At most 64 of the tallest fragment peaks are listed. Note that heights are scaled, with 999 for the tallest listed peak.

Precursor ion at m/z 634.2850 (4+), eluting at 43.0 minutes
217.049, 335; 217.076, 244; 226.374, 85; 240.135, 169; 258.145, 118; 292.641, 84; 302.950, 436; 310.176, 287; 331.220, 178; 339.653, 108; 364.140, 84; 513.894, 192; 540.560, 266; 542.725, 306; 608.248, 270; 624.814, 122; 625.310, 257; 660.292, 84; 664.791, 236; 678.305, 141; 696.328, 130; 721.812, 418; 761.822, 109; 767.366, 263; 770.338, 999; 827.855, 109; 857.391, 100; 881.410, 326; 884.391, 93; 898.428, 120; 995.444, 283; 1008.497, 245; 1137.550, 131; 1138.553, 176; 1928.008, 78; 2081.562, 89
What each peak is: [(331.220, "y2"), (678.305, "y5"), (339.653, "y5^2+"), (542.725, "y8^2+"), (608.248, "y9^2+"), (664.791, "y10^2+"), (721.812, "y11^2+"), (770.338, "y12^2+"), (513.894, "y12^3+"), (884.391, "y14^2+"), (696.328, "b6"), (767.366, "b7"), (881.410, "b8"), (995.444, "b9"), (660.292, "y5-18"), (761.822, "y12-17^2+")]
Shortlist: {"YRTTSSANNPNLMYQDECDRR": "almost certain"}
Modifications: none; Error: +1.4 ppm; Cleavages seen: 10 of 20

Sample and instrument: Organism of origin: Homo sapiens. Experimental condition: strain: HEK293; material: cells; extract: FLAG immunoprecipitation. Cleavage enzyme: trypsin. Fragmentation was carried out by HCD, with Q Exactive HF as the instrument.